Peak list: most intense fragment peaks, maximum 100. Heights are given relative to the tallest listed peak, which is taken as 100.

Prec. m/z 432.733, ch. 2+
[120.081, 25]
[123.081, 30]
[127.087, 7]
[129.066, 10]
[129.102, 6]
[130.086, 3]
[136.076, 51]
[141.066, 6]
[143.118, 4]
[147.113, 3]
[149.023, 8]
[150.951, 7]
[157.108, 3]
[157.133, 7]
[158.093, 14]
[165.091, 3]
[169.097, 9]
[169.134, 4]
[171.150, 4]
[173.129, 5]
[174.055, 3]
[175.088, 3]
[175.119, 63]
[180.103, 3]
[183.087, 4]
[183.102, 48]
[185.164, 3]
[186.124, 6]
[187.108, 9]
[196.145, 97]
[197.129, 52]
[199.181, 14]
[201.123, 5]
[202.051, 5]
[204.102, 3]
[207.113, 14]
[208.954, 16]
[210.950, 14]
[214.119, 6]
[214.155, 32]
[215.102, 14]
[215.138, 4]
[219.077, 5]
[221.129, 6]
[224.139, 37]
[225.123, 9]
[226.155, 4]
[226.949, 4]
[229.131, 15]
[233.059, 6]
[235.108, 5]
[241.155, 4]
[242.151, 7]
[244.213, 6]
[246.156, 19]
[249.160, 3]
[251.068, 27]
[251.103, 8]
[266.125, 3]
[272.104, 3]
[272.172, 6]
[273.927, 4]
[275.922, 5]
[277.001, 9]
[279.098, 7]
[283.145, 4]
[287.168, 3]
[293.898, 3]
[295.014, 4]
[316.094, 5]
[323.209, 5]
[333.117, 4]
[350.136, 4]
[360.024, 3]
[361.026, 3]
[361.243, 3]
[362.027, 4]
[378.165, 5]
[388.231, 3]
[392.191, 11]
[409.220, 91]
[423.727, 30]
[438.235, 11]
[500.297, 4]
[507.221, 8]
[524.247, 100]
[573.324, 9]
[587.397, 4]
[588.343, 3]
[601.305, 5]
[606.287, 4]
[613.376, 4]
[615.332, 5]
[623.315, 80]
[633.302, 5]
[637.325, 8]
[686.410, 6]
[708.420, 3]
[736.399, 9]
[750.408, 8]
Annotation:
y1: 175.119
y2: 246.156
y3: 409.220
y4: 524.247
y5: 623.315
y6: 736.399
b2: 242.151
y1-H2O: 157.108
y1-NH3: 158.093
y2-NH3: 229.131
y3-NH3: 392.191
y4-NH3: 507.221
y5-NH3: 606.287
b2-H2O: 224.139
b2-NH3: 225.123
b3-H2O: 323.209
b4-H2O: 438.235
a2: 214.155
precursor-H2O++: 423.727
internal-VD-CO: 187.108
internal-YA-CO: 207.113
internal-VD: 215.102
internal-YA: 235.108
internal-DY-CO: 251.103
internal-DY: 279.098
internal-DYA: 350.136
internal-VDY: 378.165
Y immonium: 136.076
Peptide: QLVDYAR
Reliability: 0.99
Formula: C38H61N11O12
Monoisotopic mass: 863.4501 Da
Intensity explained: 52%
Bonds covered: 6 of 6
Taxon: Echinicola pacifica
Observed mass: 863.451 Da
Order not shown by the fragments: none

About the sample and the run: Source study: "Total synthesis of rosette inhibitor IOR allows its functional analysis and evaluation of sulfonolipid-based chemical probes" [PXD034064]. Cleavage enzyme: trypsin.